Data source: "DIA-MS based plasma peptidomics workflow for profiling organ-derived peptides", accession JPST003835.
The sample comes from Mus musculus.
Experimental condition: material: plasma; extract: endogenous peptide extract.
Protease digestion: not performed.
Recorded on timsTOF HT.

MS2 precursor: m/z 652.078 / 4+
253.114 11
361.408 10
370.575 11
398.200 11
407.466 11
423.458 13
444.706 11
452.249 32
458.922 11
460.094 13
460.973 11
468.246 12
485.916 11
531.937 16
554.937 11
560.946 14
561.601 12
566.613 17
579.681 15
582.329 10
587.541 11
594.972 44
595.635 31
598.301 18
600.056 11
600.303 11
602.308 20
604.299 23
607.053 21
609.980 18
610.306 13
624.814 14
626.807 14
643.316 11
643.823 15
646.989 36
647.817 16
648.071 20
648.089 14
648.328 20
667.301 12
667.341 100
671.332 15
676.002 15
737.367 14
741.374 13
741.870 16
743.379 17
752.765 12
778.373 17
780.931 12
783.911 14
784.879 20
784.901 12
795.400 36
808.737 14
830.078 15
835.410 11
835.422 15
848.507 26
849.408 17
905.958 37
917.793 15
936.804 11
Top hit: TDYGKDLMEKAKTSEIQSQAKAY
Chance of being right: 99%
Lower-ranked matches: -
Chemical formula: C112H181N29O40S
Explained intensity: 43%
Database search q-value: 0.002
From protein: Apolipoprotein A-II (Apoa2, P09813)
Position in protein: 42-64
Protein's organism: Mus musculus
Fragment annotation:
253.11 y2
398.20 y7^2+
452.25 y4
566.61 b15^3+
604.30 b16^3+
626.81 b11^2+
646.99 b17^3+
647.82 precursor-NH3^4+
648.07 precursor-NH3^4+ M+1
667.34 y6
676.00 b18^3+
741.37 b13^2+
741.87 b13^2+ M+1
778.37 y7-NH3
784.88 b14^2+
795.40 y7
808.74 b22^3+
835.42 y22^3+
849.41 b15^2+
905.96 b16^2+